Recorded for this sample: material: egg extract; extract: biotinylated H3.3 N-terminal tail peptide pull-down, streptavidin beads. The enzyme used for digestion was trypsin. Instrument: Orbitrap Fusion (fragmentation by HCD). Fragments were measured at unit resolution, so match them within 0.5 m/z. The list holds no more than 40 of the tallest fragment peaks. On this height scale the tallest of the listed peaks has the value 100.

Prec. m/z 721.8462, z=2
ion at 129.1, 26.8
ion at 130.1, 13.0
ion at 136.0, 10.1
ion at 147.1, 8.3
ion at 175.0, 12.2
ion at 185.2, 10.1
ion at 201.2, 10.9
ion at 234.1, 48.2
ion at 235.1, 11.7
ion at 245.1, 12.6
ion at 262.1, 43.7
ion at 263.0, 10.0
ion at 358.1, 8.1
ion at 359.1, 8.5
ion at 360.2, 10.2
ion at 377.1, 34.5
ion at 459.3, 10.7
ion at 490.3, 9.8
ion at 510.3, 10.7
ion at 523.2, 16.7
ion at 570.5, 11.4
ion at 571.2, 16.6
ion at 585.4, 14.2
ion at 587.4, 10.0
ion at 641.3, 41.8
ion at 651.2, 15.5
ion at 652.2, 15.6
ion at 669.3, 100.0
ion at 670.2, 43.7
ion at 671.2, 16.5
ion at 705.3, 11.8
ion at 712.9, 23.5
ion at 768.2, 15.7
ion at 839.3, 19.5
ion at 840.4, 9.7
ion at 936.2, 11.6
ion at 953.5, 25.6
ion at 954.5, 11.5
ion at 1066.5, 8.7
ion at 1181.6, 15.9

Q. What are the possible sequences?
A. NFDLNAVPCANHK
How sure: firm, 99%

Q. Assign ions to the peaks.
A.
mz,ion
147.1,y1 +K
669.3,y6
768.2,y7 +V
839.3,y8 +A
953.5,y9 +N
1066.5,y10 +L
1181.6,y11 +D
262.1,b2 +NF
377.1,b3 +D
490.3,b4 +L
129.1,y1-18
651.2,y6-18
652.2,y6-17
245.1,b2-17
359.1,b3-18
360.2,b3-17
587.4,b5-17
234.1,a2
712.9,precursor-18(2+)
670.2,y6 isotope
840.4,y8 isotope
954.5,y9 isotope